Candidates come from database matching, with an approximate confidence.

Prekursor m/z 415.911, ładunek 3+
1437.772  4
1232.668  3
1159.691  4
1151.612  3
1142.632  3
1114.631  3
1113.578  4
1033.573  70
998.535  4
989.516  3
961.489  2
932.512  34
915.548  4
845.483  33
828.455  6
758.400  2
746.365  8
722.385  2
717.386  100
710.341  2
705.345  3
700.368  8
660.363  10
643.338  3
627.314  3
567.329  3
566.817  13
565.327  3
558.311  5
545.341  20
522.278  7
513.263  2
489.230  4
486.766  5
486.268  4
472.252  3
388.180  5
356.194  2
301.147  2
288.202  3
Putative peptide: LVTSKGDKELR (confidence 99%)
Mods: none
Monoisotopic mass: 1244.7089 Da
Bond coverage: 7 of 10
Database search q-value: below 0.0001
Protein: Fibrinogen alpha chain (FGA, P02671)
Protein positions: 433-443
Protein's organism: Homo sapiens
Neutral mass: 1244.711 Da
Marked peaks: 288.202 -> y2; 545.341 -> y4; 660.363 -> y5; 717.386 -> y6; 845.483 -> y7; 932.512 -> y8; 566.817 -> y10^2; 643.338 -> y5-17; 700.368 -> y6-17; 828.455 -> y7-17; 558.311 -> y10-17^2; 301.147 -> KGD internal; 388.180 -> SKGD internal

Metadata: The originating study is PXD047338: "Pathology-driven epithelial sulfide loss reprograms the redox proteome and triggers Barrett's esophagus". Taxon: Homo sapiens. Conditions of this sample: material: esophageal biopsy. Digest: trypsin. Acquisition was done on timsTOF Pro 2.